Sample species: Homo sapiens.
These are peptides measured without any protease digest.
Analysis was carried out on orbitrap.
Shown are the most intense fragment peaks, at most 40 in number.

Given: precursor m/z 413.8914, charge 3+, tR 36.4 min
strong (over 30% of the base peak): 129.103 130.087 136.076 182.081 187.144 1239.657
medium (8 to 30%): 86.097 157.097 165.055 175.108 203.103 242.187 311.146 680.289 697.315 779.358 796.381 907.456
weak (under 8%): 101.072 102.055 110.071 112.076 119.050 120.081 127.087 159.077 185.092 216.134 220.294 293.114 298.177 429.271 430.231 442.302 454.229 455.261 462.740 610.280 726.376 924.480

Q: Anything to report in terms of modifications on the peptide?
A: Nope.

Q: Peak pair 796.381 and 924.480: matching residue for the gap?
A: A difference of 128.099 is observed; it matches lysine (K), residue mass 128.095.

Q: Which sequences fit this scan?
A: TTIKVSKDGQY - 99%

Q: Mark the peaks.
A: 182.081 y(1), 610.280 y(5), 697.315 y(6), 796.381 y(7), 924.480 y(8), 462.740 y(8)^2, 203.103 b(2), 293.114 y(2)-NH3, 680.289 y(6)-NH3, 779.358 y(7)-NH3, 907.456 y(8)-NH3, 454.229 y(8)-NH3^2, 185.092 b(2)-H2O, 298.177 b(3)-H2O, 175.108 a(2), 1239.657 p, 216.134 internal SK, 242.187 internal IK, 430.231 internal VSKD, 442.302 internal TIKV, 86.097 immonium L/I, 101.072 immonium Q, 136.076 immonium Y

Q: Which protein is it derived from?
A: Nucleolar protein 10 (NOL10, Q9BSC4), residues 56 to 66.

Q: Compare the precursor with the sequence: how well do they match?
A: Calculated m/z: 413.8908; error: +1.4 ppm.

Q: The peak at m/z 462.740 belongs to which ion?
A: m/z 462.740: y(8)^2, the last 8 residues (KVSKDGQY), charge 2+.

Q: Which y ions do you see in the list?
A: y1, y5, y6, y7 and y8.